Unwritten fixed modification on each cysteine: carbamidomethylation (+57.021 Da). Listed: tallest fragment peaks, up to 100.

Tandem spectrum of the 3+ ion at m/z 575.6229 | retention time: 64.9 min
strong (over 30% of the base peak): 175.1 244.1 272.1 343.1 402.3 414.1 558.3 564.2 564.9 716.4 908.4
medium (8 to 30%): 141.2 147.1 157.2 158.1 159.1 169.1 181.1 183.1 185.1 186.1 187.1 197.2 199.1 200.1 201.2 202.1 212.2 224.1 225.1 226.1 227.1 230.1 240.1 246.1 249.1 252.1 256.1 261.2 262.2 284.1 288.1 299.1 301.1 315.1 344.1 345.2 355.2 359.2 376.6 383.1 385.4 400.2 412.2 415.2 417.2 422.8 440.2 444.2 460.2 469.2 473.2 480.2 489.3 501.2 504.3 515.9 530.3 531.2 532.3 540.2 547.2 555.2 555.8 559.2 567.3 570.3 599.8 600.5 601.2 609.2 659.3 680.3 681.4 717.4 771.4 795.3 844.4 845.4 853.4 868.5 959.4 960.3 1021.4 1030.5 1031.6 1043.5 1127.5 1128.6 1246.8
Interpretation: [Gln->pyro-Glu]-QCAALAPADKGHYLAR (99%)
Mass error: +0.3 ppm | Intensity explained: 36% | Bonds covered: 13 of 15 | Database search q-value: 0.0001 | Protein: Ferrichrome outer membrane transporter/phage receptor (fhuA, P06971) | Location: 361-376 | Organism: Escherichia coli | Precursor neutral mass: 1723.847 Da | Residues the ladder does not order: Q1-C2, H12-Y13
Fragment annotation: 175.1 = y1; 244.1 = a2; 246.1 = y2; 272.1 = b2; 343.1 = b3; 359.2 = y3; 414.1 = b4; 415.2 = b4 iso1; 422.8 = y7^2; 480.2 = y8^2; 515.9 = y9^2; 564.2 = y10^2; 599.8 = y11^2; 659.3 = y5; 716.4 = y6; 717.4 = y6 iso1; 844.4 = y7; 959.4 = y8; 960.3 = y8 iso1; 1030.5 = y9; 1031.6 = y9 iso1; 1127.5 = y10; 1128.6 = y10 iso1

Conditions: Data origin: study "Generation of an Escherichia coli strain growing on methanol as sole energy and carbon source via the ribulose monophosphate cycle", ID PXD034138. Sample organism: Escherichia coli. Conditions of this sample: material: cells. Cleaved with trypsin. The instrument in this experiment was Orbitrap Fusion Lumos. Fragments were measured at unit resolution, so match them within 0.5 m/z.